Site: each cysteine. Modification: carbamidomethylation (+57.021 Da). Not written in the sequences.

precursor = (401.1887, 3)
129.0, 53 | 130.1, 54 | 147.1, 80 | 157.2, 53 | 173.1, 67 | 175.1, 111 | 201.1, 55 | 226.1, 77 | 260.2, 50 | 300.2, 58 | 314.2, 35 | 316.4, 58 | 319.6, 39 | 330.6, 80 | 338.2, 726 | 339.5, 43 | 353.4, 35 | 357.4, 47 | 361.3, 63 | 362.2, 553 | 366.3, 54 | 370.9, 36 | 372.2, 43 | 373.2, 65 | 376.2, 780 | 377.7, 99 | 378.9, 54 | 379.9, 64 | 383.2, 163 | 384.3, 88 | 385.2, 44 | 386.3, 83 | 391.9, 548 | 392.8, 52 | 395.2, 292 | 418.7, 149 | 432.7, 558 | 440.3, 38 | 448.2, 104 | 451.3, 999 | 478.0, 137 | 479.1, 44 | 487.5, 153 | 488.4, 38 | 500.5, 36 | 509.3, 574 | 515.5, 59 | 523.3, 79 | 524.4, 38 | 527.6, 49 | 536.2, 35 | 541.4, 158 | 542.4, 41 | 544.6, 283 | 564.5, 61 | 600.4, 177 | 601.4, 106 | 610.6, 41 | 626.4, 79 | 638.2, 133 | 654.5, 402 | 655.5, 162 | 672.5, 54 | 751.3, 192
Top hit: LRT[+79.9663]PQGIT[+79.9663]R
Estimated confidence: low, 40%
Lower-ranked matches: nothing close
Assigned peaks:
y(1): 175.1
y(2)-H2O or b(5)++: 338.2
y(6)++: 376.2
b(3): 451.3
y(8)++: 544.6
y(5): 654.5
y(5) isotope: 655.5
y(6): 751.3

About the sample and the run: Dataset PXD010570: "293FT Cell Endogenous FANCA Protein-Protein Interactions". Biological source: Homo sapiens. Sample details: strain: 293FT; material: cell lysate immunoprecipitate; extract: co-immunoprecipitation, in-gel tryptic digest. The fragment scans are low resolution (about ±0.5 m/z).